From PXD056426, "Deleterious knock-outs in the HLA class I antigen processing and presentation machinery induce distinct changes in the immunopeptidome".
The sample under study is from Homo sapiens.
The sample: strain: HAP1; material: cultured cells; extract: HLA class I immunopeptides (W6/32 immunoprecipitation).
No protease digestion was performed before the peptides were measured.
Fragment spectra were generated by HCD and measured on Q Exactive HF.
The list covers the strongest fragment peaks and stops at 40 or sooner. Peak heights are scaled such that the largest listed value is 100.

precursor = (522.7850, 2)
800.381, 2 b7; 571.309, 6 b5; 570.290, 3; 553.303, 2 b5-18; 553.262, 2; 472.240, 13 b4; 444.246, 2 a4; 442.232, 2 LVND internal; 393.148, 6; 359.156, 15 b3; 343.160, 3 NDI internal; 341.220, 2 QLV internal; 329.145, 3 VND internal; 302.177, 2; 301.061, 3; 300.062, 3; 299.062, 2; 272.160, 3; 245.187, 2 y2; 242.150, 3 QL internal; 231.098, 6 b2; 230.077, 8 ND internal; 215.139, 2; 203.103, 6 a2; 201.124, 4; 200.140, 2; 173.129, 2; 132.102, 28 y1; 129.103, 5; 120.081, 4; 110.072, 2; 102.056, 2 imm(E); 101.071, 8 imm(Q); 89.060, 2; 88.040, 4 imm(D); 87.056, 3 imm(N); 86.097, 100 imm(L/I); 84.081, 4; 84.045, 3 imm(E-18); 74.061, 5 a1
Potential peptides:
  TEQLVNDIL [very high, 99%]
Molecular formula: C45H77N11O17 | Bond coverage: 6 of 8 | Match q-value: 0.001